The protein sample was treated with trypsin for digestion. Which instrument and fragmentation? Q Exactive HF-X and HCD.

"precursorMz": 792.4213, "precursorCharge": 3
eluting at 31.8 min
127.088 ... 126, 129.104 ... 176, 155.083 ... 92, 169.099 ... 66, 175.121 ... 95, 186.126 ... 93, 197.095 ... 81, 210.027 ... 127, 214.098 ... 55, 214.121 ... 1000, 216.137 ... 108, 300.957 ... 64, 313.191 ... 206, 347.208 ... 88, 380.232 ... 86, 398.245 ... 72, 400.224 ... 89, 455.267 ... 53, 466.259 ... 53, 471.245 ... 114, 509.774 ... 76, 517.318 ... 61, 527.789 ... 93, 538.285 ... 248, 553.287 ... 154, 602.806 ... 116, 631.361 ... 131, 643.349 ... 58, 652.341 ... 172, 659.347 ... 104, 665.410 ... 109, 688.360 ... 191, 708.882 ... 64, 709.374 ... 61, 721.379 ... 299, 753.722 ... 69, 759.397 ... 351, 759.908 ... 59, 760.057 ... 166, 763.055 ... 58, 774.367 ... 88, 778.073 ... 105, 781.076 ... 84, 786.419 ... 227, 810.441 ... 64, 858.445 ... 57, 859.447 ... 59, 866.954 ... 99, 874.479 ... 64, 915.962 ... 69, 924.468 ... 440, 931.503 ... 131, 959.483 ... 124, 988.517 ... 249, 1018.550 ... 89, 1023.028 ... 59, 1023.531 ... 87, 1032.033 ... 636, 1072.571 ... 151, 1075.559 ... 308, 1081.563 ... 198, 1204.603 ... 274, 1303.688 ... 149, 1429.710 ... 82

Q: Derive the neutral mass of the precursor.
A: Take the m/z, subtract 1.00728, multiply what remains by 3, and you get 2374.242 Da.

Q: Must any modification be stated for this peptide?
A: Nope.

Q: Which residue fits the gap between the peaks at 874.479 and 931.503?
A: It works out to 57.024, which fits glycine (G) (residue mass 57.021).

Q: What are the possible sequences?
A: VNVSKDNTTIVEGSGDKNAVATR
Estimated probability: 99%

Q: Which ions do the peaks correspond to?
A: y1 175.121 | y3 347.208 | y5 517.318 | y6 631.361 | y7²⁺ 380.232 | y8 874.479 | y9 931.503 | y9²⁺ 466.259 | y10 1018.550 | y10²⁺ 509.774 | y11 1075.559 | y11²⁺ 538.285 | y12 1204.603 | y12²⁺ 602.806 | y13 1303.688 | y13²⁺ 652.341 | y14²⁺ 708.882 | y17²⁺ 866.954 | y18²⁺ 924.468 | y19²⁺ 988.517 | y20²⁺ 1032.033 | y20³⁺ 688.360 | y21²⁺ 1081.563 | y21³⁺ 721.379 | y22³⁺ 759.397 | b2 214.121 | b3 313.191 | b4 400.224 | b6 643.349 | b8 858.445 | b9 959.483 | b10 1072.571 | y18-NH3²⁺ 915.962 | y20-H2O²⁺ 1023.028 | y20-NH3²⁺ 1023.531 | b2-NH3 197.095 | b9-H2O²⁺ 471.245 | b10-H2O²⁺ 527.789 | a2 186.126 | parent-H2O³⁺ 786.419 | internal SK 216.137 | b8+i 859.447